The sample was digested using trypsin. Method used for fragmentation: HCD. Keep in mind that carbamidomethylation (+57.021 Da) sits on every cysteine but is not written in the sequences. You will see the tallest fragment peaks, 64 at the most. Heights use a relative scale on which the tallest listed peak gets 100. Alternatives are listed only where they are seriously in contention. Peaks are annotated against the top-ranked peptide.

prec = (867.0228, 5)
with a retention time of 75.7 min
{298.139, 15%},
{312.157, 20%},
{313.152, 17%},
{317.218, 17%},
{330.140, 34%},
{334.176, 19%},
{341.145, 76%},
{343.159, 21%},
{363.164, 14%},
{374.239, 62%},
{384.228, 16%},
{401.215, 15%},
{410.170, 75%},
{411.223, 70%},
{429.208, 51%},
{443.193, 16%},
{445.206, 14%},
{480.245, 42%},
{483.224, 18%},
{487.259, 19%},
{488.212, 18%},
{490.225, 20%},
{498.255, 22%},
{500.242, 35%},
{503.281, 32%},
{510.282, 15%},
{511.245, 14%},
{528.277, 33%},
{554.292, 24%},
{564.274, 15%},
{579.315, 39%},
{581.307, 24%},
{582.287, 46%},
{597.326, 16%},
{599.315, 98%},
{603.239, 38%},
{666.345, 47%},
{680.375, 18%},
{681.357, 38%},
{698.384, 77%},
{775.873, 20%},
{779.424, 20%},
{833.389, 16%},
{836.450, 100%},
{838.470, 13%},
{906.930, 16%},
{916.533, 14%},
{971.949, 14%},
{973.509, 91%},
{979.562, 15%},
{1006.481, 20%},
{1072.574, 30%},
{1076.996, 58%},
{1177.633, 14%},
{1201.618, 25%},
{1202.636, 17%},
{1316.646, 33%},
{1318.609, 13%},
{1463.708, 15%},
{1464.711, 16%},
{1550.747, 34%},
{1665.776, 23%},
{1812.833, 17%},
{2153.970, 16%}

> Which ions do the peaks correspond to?
317.218: y3, 374.239: y4, 503.281: y5, 666.345: y6, 779.424: y7, 836.450: y8, 973.509: y9, 487.259: y9(2+), 1072.574: y10, 1201.618: y11, 401.215: y11(3+), 1316.646: y12, 1463.708: y13, 1550.747: y14, 775.873: y14(2+), 1665.776: y15, 833.389: y15(2+), 1812.833: y16, 906.930: y16(2+), 1076.996: y19(2+), 500.242: b5, 599.315: b6, 698.384: b7, 979.562: b10, 528.277: y10-NH3(2+), 483.224: b5-NH3, 581.307: b6-H2O, 582.287: b6-NH3, 680.375: b7-H2O, 681.357: b7-NH3, 1177.633: b12-H2O, 313.152: internal-TPN, 330.140: internal-SQN, 334.176: internal-SVF, 341.145: internal-PNE, 343.159: internal-DLN, 363.164: internal-NFT, 410.170: internal-FFD, 411.223: internal-PALE, 429.208: internal-VSQN, 488.212: internal-PNEF, 490.225: internal-FDLN, 498.255: internal-PALES, 597.326: internal-PALESV, 603.239: internal-PNEFD, 1464.711: y13 iso1

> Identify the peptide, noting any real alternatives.
AVSQNVVPALESVFFDLNFTPNEFDSFDEVHGLYEGGIK (confidence 99%)

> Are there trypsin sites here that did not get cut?
Zero missed sites.

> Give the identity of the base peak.
What appears at m/z 836.450 is y8, namely the last 8 residues (GLYEGGIK), charge 1+.